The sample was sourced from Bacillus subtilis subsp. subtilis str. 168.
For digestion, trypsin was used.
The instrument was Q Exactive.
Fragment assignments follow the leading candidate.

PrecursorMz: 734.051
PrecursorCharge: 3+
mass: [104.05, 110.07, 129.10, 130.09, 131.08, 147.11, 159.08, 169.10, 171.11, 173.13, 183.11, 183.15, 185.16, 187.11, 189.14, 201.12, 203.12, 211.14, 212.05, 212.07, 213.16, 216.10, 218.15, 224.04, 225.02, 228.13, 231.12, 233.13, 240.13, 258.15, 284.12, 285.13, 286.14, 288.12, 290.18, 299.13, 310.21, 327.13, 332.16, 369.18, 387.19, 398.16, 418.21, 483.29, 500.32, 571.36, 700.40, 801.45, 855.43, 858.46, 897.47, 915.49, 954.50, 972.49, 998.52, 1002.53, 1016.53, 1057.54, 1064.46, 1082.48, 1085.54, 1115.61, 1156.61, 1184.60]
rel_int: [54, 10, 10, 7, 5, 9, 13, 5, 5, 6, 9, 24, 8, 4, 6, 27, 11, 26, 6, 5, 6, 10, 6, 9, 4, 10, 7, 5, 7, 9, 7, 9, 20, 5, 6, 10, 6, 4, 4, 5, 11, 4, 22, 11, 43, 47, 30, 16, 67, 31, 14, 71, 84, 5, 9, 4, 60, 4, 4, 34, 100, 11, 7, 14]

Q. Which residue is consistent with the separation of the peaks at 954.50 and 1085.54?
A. Observed 131.04, residue mass 131.04, matched to methionine (M).

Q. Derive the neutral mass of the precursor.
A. 2199.131 Da, calculated as (m/z − 1.00728) × 3.

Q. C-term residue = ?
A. R, that is, arginine.

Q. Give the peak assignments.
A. 104.05 -> M immonium, 131.08 -> int. TG-CO, 159.08 -> int. TG, 169.10 -> int. AP, 173.13 -> int. VT-CO, 183.11 -> int. VT-H2O, 183.15 -> int. PL-CO, 185.16 -> a2, 189.14 -> y1, 201.12 -> int. VT, 203.12 -> int. VM-CO, 211.14 -> int. PL, 213.16 -> b2, 216.10 -> int. TGG, 231.12 -> int. VM, 240.13 -> int. VTG-H2O, 258.15 -> int. VTG, 286.14 -> int. ADV, 288.12 -> int. GTE, 290.18 -> y2, 332.16 -> int. MVT, 483.29 -> y4-NH3, 500.32 -> y4, 571.36 -> y5, 700.40 -> y6, 801.45 -> y7, 855.43 -> b8, 858.46 -> y8, 897.47 -> y9-H2O, 915.49 -> y9, 954.50 -> b9, 998.52 -> y10-H2O, 1016.53 -> y10, 1057.54 -> a10, 1085.54 -> b10, 1115.61 -> y11, 1156.61 -> a11, 1184.60 -> b11

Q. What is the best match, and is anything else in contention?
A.
#1 VIQRGDADVMVTGGTEAPLTR(+14.02) (confidence 90%)

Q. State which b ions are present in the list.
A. b2, b8, b9, b10 and b11.

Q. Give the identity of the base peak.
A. Identity of m/z 1085.54: b10 - the first 10 residues (VIQRGDADVM), charge 1+.

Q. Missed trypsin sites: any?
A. 1, on the C-terminal side of R4.